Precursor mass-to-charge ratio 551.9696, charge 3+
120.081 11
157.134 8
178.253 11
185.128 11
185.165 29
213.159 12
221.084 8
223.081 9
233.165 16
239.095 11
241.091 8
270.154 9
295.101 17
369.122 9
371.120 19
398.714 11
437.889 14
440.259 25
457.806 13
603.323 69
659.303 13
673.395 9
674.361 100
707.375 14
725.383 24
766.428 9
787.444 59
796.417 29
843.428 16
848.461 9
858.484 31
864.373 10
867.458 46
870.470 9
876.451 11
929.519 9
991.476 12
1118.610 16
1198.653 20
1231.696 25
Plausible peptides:
  VINEPTAAALAYGLDK[Label:13C(6)15N(2)] (confidence 0.99)
Mods: a heavy SILAC label on K16; Elemental formula: C68[13C]6H120N16[15N]2O24; Monoisotopic mass: 1652.8865 Da; Error: +0.3 ppm; Intensity explained: 63%; Bond coverage: 9 of 15; Protein's organism: Homo sapiens
Annotation: y2 = 270.154, y4 = 440.259, y5 = 603.323, y6 = 674.361, y7 = 787.444, y8 = 858.484, y9 = 929.519, y12 = 1198.653, b2 = 213.159, b7 = 725.383, b8 = 796.417, b9 = 867.458, b7-H2O = 707.375, a2 = 185.165, AL-CO internal = 157.134, AL internal = 185.128

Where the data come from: Source species: Homo sapiens. Conditions of this sample: strain: Jurkat T cells with heavy-labelled Raji B cells; material: PD-1-OST affinity-purified complexes from cell lysate; extract: Strep-Tactin affinity purification. Proteolysis was carried out with trypsin. Acquired on Orbitrap Fusion Lumos. Note that fragments of known charge are reported as if singly charged.